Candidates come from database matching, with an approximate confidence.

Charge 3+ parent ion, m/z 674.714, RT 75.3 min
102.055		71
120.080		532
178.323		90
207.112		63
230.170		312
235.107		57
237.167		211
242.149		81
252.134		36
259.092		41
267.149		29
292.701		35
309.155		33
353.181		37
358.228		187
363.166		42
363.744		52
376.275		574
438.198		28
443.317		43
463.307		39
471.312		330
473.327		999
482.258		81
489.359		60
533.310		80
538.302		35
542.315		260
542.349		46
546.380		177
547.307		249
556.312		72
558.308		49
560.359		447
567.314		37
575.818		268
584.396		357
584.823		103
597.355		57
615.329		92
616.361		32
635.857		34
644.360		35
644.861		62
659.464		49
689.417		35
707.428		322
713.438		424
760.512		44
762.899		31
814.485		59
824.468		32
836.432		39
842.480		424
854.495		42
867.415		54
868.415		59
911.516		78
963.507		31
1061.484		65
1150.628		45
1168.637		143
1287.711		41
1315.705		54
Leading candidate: (tmt)-QIIEQ(-nh3)LSSGFFSPK(tmt)
Est. probability: 70%
Interpreted peaks: 102.055 Imm-E; 120.080 Imm-F; 207.112 int FS-CO; 230.170 cleaved tag; 235.107 int FS; 237.167 y2++; 358.228 b1; 376.275 y1; 443.317 a2; 471.312 b2; 473.327 y2; 542.349 y3-H2O; 560.359 y3; 584.396 b3; 689.417 y4-H2O; 707.428 y4; 713.438 b4; 824.468 b5; 854.495 y5; 911.516 y6; 1150.628 b9-H2O; 1168.637 b9; 1287.711 a10; 1315.705 b10

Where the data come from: The sample was sourced from Mus musculus. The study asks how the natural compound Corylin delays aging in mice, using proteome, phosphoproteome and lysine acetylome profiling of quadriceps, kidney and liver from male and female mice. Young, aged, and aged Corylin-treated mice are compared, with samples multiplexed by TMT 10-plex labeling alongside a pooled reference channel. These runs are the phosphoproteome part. Conditions of this sample: strain: C57BL/6J; material: quadriceps muscle; extract: TiO2 phosphopeptide enrichment (acetyl-lysine flow-through); sex: female; mixed groups: young, aged, aged + Corylin, pooled reference. The proteins had been digested by trypsin. Measurements were performed with Orbitrap Fusion Lumos as the instrument.